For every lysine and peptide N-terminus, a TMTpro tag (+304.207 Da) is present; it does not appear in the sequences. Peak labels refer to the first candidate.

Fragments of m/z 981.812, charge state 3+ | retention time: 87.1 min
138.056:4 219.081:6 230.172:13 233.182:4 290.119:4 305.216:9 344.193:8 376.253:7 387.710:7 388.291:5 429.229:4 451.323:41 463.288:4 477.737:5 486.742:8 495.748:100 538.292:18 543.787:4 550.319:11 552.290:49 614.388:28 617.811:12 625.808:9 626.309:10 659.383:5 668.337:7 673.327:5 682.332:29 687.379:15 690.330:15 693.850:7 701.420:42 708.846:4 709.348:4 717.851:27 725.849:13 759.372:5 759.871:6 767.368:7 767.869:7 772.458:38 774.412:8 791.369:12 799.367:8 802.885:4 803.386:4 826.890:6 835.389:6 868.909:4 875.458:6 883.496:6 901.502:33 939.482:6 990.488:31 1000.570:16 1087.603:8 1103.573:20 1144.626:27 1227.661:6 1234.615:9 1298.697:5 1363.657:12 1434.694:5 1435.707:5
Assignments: 451.323 [y1], 614.388 [y2], 701.420 [y3], 772.458 [y4], 901.502 [y5], 1000.570 [y6], 1087.603 [y7], 1144.626 [y8], 376.253 [b1], 463.288 [b2], 550.319 [b3], 687.379 [b4], 344.193 [b4 2+], 774.412 [b5], 387.710 [b5 2+], 875.458 [b6], 990.488 [b7], 495.748 [b7 2+], 1103.573 [b8], 552.290 [b8 2+], 1234.615 [b9], 617.811 [b9 2+], 1363.657 [b10], 682.332 [b10 2+], 1434.694 [b11], 717.851 [b11 2+], 791.369 [b12 2+], 826.890 [b13 2+], 883.496 [y5-H2O], 1227.661 [y9-CH4SO], 1298.697 [y10-CH4SO], 429.229 [b6-H2O 2+], 486.742 [b7-H2O 2+], 673.327 [b10-H2O 2+], 708.846 [b11-H2O 2+], 659.383 [a4], 219.081 [internal AM[Oxidation]], 290.119 [internal AM[Oxidation]A], 305.216 [whole tag], 709.348 [b11-H2O 2+ isotope], 1435.707 [b11 isotope]
Match: ASSHSTDLMEAM[Oxidation]AM[Oxidation]GSVEASYK, 99%
Calculated monoisotopic mass: 2942.3957 Da; Intensity explained: 80%; Residues the ladder does not order: none

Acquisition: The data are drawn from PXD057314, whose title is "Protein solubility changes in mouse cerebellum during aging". The specimen is from Mus musculus. Experimental condition: run type: fraction series; material: cerebellum; fraction: 54. Digest: trypsin. Note that the data were acquired on Orbitrap Exploris 480 with HCD fragmentation.